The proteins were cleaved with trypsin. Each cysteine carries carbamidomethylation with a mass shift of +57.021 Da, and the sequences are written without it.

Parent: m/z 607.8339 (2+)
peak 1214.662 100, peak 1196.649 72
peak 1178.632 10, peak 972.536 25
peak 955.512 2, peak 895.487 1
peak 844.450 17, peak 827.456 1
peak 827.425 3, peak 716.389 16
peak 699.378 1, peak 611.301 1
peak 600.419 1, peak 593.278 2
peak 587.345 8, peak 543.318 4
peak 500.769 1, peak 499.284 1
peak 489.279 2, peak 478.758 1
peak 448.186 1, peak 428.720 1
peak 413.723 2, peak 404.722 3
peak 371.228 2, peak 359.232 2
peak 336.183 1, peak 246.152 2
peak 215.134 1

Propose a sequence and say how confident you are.
EIKQEVEALR
Estimated confidence: firm

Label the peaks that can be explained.
359.232 y3
587.345 y5
716.389 y6
844.450 y7
972.536 y8
543.318 y9 2+
371.228 b3
499.284 b4
428.720 b7 2+
699.378 y6-NH3
827.425 y7-NH3
413.723 y7-H2O 2+
955.512 y8-NH3
611.301 b5-NH3
215.134 a2
1214.662 p